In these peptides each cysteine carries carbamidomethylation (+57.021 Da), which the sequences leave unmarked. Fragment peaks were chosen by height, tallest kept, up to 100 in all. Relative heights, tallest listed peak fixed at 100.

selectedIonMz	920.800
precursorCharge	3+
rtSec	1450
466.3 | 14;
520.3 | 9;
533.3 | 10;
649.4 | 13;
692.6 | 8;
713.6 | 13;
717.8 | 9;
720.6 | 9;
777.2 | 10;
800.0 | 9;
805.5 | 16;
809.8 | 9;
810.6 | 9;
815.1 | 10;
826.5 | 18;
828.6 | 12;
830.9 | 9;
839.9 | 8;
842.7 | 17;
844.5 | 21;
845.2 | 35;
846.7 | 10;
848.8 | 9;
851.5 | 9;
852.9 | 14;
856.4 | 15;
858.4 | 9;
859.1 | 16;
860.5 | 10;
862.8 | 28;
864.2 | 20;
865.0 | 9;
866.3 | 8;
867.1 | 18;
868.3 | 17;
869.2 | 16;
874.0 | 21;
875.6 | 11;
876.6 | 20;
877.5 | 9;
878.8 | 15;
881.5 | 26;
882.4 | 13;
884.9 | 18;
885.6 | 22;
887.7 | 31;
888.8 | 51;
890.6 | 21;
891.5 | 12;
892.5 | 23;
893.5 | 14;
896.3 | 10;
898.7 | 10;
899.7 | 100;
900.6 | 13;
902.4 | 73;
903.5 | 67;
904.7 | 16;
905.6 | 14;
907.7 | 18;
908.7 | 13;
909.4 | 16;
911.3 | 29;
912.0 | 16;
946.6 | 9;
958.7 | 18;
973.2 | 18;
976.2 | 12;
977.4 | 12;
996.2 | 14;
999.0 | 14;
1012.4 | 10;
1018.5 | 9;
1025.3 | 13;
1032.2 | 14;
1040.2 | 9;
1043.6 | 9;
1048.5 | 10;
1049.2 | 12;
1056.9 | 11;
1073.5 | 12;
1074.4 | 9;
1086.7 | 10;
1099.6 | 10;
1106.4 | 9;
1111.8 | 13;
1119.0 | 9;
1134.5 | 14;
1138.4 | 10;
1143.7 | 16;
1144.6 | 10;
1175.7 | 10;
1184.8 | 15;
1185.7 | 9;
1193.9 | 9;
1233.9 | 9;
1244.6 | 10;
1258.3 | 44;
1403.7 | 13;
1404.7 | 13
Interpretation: VALSNM(+15.99)NVIDRKPYPDDENVVEVK [90%]
Theoretical neutral mass: 2759.3800 Da; Protein match: Aminopeptidase (NPEPPS, A0A5F5PJE0); Precursor neutral mass: 2759.378 Da; Order taken from the database: A2-I9, R11-K12, P13-D17, E18-V21, V23-K24
Fragment assignments:
- 844.5: y14++
- 887.7: y23+++
- 902.4: y15++
- 958.7: y16++ or b9
- 973.2: b17++
- 1073.5: b10
- 1074.4: b10 M+1
- 1193.9: b21++
- 1258.3: b22++
- 1403.7: y12
- 1404.7: y12 M+1

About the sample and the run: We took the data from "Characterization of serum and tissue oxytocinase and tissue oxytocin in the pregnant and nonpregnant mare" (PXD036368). The sample was taken from Equus caballus. The proteins underwent trypsin digestion. Acquisition was done on Orbitrap Fusion. Fragment masses are of low resolution, good to about 0.5 m/z.